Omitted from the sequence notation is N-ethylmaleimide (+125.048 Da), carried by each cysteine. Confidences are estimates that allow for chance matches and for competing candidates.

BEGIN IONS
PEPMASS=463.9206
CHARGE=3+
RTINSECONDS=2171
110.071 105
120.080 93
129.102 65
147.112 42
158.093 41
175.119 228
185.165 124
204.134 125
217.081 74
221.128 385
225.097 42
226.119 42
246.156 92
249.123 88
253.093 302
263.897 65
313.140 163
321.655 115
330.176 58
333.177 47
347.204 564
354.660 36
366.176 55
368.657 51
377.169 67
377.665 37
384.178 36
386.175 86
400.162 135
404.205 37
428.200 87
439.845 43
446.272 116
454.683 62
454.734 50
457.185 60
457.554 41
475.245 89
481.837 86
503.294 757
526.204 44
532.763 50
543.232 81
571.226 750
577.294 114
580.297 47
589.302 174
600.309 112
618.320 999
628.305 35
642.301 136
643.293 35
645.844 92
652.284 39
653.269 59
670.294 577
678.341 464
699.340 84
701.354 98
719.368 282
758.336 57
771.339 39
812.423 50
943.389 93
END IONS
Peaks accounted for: 147.112 -> y(1), 333.177 -> y(3), 628.305 -> y(6), 699.340 -> y(7), 812.423 -> y(8), 475.245 -> y(9)^2, 532.763 -> y(10)^2, 589.302 -> y(11)^2, 645.844 -> y(12)^2, 129.102 -> y(1)-H2O, 580.297 -> y(11)-H2O^2, 185.165 -> a(2), 110.071 -> immonium H
Possible sequences:
1. VILDHLASAHADK [strong]
Modifications: none
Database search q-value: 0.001
Observed mass: 1388.740 Da

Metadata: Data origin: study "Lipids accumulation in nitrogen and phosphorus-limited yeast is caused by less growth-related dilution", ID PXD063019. Species listed for the study: Yarrowia lipolytica and Rhodotorula toruloides. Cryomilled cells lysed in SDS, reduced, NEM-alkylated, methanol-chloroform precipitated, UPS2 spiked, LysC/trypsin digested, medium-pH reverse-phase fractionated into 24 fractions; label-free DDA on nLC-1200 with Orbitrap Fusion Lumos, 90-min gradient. Sample details: strain: IFO0880; material: cells; method: label-free data-dependent acquisition, Orbitrap Fusion Lumos. The digestion used trypsin. Fragmentation by HCD.